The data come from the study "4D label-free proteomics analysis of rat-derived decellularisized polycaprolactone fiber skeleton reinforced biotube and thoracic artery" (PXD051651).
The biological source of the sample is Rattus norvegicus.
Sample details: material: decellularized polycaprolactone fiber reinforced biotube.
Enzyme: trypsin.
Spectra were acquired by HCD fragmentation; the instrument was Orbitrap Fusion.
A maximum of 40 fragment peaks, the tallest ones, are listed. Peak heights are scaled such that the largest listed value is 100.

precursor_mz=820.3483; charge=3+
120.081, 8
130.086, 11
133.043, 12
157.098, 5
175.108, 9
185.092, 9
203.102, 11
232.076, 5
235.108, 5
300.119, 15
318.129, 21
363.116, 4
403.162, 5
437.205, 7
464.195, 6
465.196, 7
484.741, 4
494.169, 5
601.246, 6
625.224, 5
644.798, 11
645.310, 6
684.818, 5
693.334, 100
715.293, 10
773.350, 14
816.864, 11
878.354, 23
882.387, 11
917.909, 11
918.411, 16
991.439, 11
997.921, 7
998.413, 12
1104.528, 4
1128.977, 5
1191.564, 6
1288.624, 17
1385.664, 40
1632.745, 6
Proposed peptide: TTDFC(+57.02)AMSC(+57.02)PPSLIYNHC(+57.02)ER (prob. 0.99)
Calculated monoisotopic mass: 2458.0174 Da
Error: +2.3 ppm
Protein match: von Willebrand factor (Vwf, F1M957)
Species: Rattus norvegicus
Neutral mass: 2458.023 Da
Stretches of unproven order: C18-R20
Peak identities: 464.195 -> y3; 601.246 -> y4; 715.293 -> y5; 878.354 -> y6; 991.439 -> y7; 1104.528 -> y8; 1191.564 -> y9; 1288.624 -> y10; 644.798 -> y10 2+; 1385.664 -> y11; 693.334 -> y11 2+; 773.350 -> y12 2+; 1632.745 -> y13; 816.864 -> y13 2+; 882.387 -> y14 2+; 917.909 -> y15 2+; 997.921 -> y16 2+; 1128.977 -> y18 2+; 203.102 -> b2; 318.129 -> b3; 465.196 -> b4; 625.224 -> b5; 998.413 -> b17 2+; 684.818 -> y11-NH3 2+; 185.092 -> b2-H2O; 300.119 -> b3-H2O; 175.108 -> a2; 437.205 -> a4; 232.076 -> internal C(+57.02)A; 363.116 -> internal C(+57.02)AM; 494.169 -> internal DFC(+57.02)A; 120.081 -> imm. F; 133.043 -> imm. C(cam); 918.411 -> y15 2+ 13C